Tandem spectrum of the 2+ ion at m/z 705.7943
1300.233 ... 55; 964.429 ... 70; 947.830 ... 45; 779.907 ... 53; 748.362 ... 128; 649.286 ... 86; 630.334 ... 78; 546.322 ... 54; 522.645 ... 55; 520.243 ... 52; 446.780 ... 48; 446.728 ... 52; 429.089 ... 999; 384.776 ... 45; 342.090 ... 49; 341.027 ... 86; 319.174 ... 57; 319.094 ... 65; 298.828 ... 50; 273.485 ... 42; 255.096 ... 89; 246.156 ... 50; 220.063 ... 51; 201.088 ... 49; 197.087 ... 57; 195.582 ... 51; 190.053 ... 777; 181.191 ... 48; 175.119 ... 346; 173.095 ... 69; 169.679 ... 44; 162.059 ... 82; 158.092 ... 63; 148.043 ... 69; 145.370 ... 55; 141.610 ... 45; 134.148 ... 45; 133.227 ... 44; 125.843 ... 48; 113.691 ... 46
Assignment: (ac)-M(ox)EGATDVNESGSR
Match confidence: very high, 99%
Modified residues: acetylation on the N-terminus and oxidation on M1; Formula: C53H87N17O26S; Calculated monoisotopic mass: 1409.5729 Da; Mass error: +0.8 ppm; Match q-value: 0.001; Protein match: Isoform 2 of MOB kinase activator 1B (MOB1B, Q7L9L4-2); Position in protein: 1-13; Precursor neutral mass: 1409.574 Da
Explained peaks: 158.092 is y1-NH3+, 162.059 is a1+, 175.119 is y1+, 190.053 is b1+, 255.096 is b2-CH4SO+, 319.094 is b2+, 319.174 is y3+, 649.286 is y6+, 748.362 is y7+, 964.429 is y9+

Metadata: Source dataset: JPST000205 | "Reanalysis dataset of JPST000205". The sample was prepared from Homo sapiens. iTRAQ 4-plex labelled peptides from HCT116 clones, SCX fractionation, reversed-phase LC-MS/MS on LTQ Orbitrap Velos with HCD (and CID) fragmentation. Protein digestion was performed with trypsin. Acquisition was done on LTQ Orbitrap Velos.